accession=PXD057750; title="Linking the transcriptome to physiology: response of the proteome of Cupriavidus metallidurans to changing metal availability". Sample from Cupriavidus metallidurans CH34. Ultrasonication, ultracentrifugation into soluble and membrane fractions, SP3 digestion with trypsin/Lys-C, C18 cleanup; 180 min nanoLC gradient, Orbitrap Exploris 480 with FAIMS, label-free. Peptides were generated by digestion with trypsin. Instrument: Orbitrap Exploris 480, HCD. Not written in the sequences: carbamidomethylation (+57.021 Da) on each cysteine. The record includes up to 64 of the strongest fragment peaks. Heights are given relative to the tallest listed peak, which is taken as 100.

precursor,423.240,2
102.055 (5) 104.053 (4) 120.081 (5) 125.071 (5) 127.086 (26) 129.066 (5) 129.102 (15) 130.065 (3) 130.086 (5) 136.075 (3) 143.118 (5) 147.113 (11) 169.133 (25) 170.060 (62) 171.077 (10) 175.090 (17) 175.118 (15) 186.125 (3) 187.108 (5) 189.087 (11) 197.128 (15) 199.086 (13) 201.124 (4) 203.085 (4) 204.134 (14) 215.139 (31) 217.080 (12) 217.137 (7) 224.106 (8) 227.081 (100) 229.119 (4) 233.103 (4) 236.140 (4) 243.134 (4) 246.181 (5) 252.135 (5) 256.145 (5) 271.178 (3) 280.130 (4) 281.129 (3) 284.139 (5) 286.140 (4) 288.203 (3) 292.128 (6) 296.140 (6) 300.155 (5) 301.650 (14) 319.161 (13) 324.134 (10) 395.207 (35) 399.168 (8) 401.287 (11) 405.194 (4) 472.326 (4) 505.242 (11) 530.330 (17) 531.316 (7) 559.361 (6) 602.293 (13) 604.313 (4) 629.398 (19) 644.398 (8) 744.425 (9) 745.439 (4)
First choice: TDVELLR (90%)
Formula: C36H64N10O13
Monoisotopic mass: 844.4654 Da
Intensity explained: 15%
From protein: N-acetyl-gamma-glutamyl-phosphate reductase (argC1, Q1LS42)
Taxon: Cupriavidus metallidurans
Residues the ladder does not order: none
Fragment ions: 102.055 = imm. E, 175.118 = y1, 189.087 = a2, 217.080 = b2, 271.178 = y2-NH3, 288.203 = y2, 401.287 = y3, 530.330 = y4, 629.398 = y5, 744.425 = y6